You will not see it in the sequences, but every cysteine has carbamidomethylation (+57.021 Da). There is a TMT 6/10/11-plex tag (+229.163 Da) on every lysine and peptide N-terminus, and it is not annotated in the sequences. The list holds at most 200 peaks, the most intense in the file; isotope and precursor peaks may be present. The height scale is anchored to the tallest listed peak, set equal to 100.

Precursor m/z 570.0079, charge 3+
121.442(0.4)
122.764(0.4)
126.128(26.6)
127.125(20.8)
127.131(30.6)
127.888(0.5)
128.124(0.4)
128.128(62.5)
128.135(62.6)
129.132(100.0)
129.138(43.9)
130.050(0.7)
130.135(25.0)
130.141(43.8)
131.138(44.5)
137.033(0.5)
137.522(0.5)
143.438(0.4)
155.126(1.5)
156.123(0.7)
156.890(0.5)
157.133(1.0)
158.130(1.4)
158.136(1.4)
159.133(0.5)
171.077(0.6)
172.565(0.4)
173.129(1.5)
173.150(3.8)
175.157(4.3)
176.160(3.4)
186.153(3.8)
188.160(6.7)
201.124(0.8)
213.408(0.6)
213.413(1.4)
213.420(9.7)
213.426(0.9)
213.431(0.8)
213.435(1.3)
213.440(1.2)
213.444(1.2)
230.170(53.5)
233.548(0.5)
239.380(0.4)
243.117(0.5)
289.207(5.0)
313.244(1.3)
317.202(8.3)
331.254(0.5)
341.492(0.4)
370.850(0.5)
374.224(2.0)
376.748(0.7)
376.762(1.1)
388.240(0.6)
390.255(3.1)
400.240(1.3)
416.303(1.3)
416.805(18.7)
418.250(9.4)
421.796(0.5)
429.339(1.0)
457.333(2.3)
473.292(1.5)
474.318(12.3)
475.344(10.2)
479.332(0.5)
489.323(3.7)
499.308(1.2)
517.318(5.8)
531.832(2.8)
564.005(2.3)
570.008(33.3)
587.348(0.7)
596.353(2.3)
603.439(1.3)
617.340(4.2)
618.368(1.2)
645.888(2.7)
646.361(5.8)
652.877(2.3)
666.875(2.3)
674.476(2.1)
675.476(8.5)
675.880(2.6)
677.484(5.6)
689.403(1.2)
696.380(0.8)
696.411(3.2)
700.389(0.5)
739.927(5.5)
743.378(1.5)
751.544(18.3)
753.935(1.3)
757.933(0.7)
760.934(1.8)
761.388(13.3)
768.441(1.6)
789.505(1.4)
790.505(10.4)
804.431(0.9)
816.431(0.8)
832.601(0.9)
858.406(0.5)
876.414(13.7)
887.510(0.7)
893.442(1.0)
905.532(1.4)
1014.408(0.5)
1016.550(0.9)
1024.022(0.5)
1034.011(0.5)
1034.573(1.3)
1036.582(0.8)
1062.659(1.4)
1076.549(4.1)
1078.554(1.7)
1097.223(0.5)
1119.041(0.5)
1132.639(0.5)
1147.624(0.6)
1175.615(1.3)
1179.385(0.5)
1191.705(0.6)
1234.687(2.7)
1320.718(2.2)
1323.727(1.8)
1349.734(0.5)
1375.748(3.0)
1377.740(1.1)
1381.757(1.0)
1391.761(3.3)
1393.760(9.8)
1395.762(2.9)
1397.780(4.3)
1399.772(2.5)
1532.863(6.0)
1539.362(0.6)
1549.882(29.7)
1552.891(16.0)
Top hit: STVEDDKVK
Assignment confidence: confident, 99%
PTMs: only the fixed ones
Molecular formula: C66[13C]12H133N14[15N]3O24
Calculated monoisotopic mass: 1707.0023 Da
Error: -0.3 ppm
Matched intensity: 74%
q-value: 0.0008
Precursor neutral mass: 1707.002 Da
Order not shown by the fragments: none
Ions assigned:
mz,ion
475.344,y2
832.601,y3
416.805,y3++
474.318,y4++
1062.659,y5
531.832,y5++
1191.705,y6
596.353,y6++
645.888,y7++
696.411,y8++
317.202,b1
418.250,b2
517.318,b3
646.361,b4
761.388,b5
876.414,b6
617.340,b7++
666.875,b8++
457.333,y2-H2O
587.348,y6-H2O++
400.240,b2-H2O
499.308,b3-H2O
743.378,b5-H2O
858.406,b6-H2O
289.207,a1
390.255,a2
489.323,a3
618.368,a4
564.005,prec-H2O+++
570.008,prec+++
230.170,intact tag
126.128,tag reporter
127.125,tag reporter
127.131,tag reporter
128.124,tag reporter
128.128,tag reporter
128.135,tag reporter
129.132,tag reporter
129.138,tag reporter
130.135,tag reporter
130.141,tag reporter
131.138,tag reporter

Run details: Enzymatic digestion was performed using trypsin. Which instrument? Q Exactive HF. Processing: isotope clusters collapsed and converted to charge 1; other peaks left as measured.